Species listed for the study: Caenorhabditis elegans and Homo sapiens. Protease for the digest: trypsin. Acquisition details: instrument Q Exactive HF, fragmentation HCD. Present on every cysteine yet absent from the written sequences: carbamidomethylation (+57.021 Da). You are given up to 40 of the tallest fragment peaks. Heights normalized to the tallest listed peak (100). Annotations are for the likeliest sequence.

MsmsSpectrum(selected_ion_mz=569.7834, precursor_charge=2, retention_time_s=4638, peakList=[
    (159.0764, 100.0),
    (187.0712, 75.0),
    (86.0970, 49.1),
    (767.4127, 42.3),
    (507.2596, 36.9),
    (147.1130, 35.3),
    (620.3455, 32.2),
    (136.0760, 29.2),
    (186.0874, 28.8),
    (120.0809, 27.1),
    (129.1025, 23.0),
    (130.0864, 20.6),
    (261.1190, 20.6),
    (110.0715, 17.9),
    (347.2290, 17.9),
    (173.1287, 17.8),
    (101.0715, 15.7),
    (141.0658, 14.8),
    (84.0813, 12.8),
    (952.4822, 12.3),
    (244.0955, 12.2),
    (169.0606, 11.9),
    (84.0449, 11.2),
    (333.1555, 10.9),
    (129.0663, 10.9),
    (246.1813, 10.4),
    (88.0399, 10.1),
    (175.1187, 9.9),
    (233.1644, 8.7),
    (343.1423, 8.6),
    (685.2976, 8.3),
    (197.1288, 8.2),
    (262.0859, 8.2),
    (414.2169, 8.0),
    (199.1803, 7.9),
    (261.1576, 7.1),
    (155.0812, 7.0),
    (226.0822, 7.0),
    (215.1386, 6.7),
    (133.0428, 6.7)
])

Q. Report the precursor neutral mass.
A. Mass (neutral) 1137.552 Da, computed as (m/z − 1.00728) × 2.

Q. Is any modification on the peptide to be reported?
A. Negative.

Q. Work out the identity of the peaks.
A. 84.04 -> imm. Q-17; 84.08 -> imm. K-17; 86.10 -> imm. L/I; 88.04 -> a1; 101.07 -> imm. Q; 120.08 -> imm. F; 129.07 -> int AG; 129.10 -> y1-18; 130.09 -> y1-17; 133.04 -> imm. C(cam); 147.11 -> y1; 159.08 -> a2; 169.06 -> b2-18; 186.09 -> int GQ; 187.07 -> b2; 226.08 -> b3-18; 233.16 -> int FI-28; 244.10 -> b3; 246.18 -> y2; 261.16 -> int FI; 262.09 -> int CT; 333.16 -> int GQF; 347.23 -> y3; 507.26 -> y4; 620.35 -> y5; 767.41 -> y6

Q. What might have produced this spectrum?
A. DAGQFICTVK
Confidence: confident, 99%